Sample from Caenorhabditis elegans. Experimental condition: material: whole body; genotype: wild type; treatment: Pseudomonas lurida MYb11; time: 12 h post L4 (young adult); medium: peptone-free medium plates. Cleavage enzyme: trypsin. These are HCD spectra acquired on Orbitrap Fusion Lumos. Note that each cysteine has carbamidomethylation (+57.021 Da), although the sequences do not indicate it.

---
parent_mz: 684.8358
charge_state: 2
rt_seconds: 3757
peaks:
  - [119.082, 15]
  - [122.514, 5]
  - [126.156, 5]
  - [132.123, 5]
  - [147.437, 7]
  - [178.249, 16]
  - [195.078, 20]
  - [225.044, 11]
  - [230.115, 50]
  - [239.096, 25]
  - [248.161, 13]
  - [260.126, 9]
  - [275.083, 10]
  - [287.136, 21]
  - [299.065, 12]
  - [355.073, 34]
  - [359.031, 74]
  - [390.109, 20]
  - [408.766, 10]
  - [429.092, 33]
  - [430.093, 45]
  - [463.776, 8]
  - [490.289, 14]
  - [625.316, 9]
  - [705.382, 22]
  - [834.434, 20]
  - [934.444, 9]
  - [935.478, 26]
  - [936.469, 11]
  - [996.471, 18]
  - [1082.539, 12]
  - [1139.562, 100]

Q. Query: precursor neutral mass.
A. 1367.657 Da; that is (m/z − 1.00728) times 2.

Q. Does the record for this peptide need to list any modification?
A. None.

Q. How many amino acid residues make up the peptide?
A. Its length is 12 residues.

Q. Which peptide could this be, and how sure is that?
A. {"TQGFTESQIETK": 0.99}

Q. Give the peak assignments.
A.
  1139.56 y_10
  230.12 b_2
  935.48 y_8
  705.38 y_6
  287.14 b_3
  490.29 y_4
  248.16 y_2
  1082.54 y_9

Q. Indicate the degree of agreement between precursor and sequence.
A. +0.1 ppm, based on a calculated m/z of 684.8357.

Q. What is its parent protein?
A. 5-oxoprolinase (CELE_Y38F2AR.12, A0A9S2), residues 562 to 573.

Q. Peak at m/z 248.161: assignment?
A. Ion: y_2. m/z: 248.161. Corresponds to the last 2 residues (TK), charge 1+.

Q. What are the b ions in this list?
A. b2 and b3.